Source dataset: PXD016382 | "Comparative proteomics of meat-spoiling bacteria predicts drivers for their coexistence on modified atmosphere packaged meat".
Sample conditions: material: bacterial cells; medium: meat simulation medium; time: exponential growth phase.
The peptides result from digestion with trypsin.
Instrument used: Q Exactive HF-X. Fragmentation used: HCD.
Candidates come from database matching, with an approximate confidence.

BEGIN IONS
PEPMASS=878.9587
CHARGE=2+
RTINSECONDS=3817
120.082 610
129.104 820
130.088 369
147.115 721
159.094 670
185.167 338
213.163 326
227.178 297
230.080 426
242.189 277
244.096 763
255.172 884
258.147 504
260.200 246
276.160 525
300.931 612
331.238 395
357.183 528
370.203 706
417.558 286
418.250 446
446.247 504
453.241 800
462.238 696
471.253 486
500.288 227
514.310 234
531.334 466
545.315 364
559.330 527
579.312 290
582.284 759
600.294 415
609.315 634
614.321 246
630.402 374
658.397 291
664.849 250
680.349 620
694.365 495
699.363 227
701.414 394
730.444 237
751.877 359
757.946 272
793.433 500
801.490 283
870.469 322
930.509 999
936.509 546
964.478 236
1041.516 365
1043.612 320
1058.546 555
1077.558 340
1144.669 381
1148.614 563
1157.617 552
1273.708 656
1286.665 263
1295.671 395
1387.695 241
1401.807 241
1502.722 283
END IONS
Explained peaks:
ion	m/z
y1	147.115
y2	276.160
y3	462.238
y4	609.315
y5	680.349
y6	793.433
y7	930.509
y8	1058.546
y9	1157.617
y9++	579.312
y10	1286.665
y11	1387.695
y11++	694.365
y12	1502.722
y12++	751.877
b2	255.172
b3	370.203
b4	471.253
b5	600.294
b6	699.363
b8	964.478
b9	1077.558
b10	1148.614
b11	1295.671
y1-H2O	129.104
y1-NH3	130.088
y2-H2O	258.147
y8-NH3	1041.516
b4-H2O	453.241
b5-H2O	582.284
a2	227.178
int(EVQ)	357.183
F immonium	120.082
W immonium	159.094
What it could be: {"[Formyl]-LIDTEVQHLAFWEK": "probable"}
Formula: C82H121N19O24
Bonds covered: 12 of 13
Protein match: VOC family protein (KII88_01870, A0AB35FXA3)
Protein positions: 92-105
Order not shown by the fragments: L1-I2